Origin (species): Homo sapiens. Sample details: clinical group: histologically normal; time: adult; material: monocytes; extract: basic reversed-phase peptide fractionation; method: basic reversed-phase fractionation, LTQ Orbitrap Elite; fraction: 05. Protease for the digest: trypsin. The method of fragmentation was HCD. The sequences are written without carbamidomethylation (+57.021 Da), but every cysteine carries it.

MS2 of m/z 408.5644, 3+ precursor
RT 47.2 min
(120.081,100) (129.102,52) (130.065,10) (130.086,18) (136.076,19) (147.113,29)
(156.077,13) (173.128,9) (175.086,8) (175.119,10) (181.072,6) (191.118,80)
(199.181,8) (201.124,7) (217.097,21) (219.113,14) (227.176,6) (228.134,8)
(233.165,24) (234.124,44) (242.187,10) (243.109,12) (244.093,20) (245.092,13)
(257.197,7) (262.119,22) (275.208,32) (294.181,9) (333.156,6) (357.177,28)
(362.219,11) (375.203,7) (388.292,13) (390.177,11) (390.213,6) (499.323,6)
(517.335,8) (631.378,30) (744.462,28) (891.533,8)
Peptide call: AFNFLNEIKK
Estimated confidence: 99%
Not ruled out: -
Error: +0.3 ppm | Source protein: Vesicle-associated membrane protein 7 (VAMP7, P51809) | Location: 75-84 | Species: Homo sapiens | Observed mass: 1222.671 Da
Peak labels: 120.081 (immonium F) | 129.102 (y1-H2O) | 130.086 (y1-NH3) | 147.113 (y1) | 191.118 (a2) | 219.113 (b2) | 228.134 (int(LN)) | 234.124 (int(FN-CO)) | 242.187 (int(IK)) | 244.093 (int(NE)) | 257.197 (y2-H2O) | 262.119 (int(FN)) | 275.208 (y2) | 333.156 (b3) | 357.177 (int(LNE)) | 375.203 (int(NFL)) | 388.292 (y3) | 499.323 (y4-H2O) | 517.335 (y4) | 631.378 (y5) | 744.462 (y6) | 891.533 (y7)